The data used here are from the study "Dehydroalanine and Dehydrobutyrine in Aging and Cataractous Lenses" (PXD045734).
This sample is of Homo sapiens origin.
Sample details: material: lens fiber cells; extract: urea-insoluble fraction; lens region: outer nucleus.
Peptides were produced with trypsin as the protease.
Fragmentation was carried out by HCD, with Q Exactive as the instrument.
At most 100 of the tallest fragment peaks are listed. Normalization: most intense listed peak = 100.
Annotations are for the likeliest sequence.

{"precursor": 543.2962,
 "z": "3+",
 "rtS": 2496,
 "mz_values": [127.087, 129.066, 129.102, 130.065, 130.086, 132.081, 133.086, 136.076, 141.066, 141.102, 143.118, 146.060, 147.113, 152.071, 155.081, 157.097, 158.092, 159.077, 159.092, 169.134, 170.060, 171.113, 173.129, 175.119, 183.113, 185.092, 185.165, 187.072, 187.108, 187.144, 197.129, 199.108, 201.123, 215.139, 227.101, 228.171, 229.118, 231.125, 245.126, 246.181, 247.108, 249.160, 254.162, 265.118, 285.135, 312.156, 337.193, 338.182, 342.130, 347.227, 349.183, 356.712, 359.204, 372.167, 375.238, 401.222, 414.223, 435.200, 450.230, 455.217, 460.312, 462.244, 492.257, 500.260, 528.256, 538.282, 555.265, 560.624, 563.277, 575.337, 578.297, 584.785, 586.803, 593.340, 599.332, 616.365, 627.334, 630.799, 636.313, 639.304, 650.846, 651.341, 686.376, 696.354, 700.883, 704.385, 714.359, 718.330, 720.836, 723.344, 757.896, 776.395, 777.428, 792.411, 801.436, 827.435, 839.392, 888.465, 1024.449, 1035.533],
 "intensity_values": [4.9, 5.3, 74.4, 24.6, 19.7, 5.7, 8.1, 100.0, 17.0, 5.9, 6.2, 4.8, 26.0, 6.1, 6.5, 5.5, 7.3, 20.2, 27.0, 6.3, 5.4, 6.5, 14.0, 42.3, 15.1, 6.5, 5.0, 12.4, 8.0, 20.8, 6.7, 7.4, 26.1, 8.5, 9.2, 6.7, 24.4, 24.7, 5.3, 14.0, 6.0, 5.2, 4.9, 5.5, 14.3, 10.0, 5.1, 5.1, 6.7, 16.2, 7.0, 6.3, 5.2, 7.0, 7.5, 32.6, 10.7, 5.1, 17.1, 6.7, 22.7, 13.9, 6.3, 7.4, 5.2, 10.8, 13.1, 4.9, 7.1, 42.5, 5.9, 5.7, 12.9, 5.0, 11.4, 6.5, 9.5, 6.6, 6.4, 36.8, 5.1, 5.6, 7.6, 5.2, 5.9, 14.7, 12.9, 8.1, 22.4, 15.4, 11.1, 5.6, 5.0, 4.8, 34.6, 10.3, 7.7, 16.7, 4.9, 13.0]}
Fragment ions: 129.102 [y1-H2O] | 575.337 [y5] | 801.436 [y7] | 401.222 [y7++] | 201.123 [a2] | 147.113 [y1] | 229.118 [b2] | 460.312 [y4] | 130.086 [y1-NH3] | 888.465 [y8] | 347.227 [y3] | 704.385 [y6] | 246.181 [y2] | 1035.533 [y9] | 586.803 [y10++] | 757.896 [y13++] | 414.223 [b7++] | 827.435 [b7] | 686.376 [y6-H2O] | 500.260 [int KHFS] | 372.167 [int HFS] | 228.171 [y2-H2O] | 455.217 [int PEDL] | 342.130 [int PED] | 584.785 [b10++] | 650.846 [y11++] | 593.340 [b5]
Candidate: LDVKHFSPEDLTVK
Confidence: confident, 99%
Theoretical neutral mass: 1626.8617 Da; Precursor mass error: +3.1 ppm; Intensity explained: 37%; Bonds covered: 13 of 13; Source protein: Alpha-crystallin A chain (CRYAA, P02489); Specificity: one end was not made by the enzyme; Order not fixed by the main ion series: none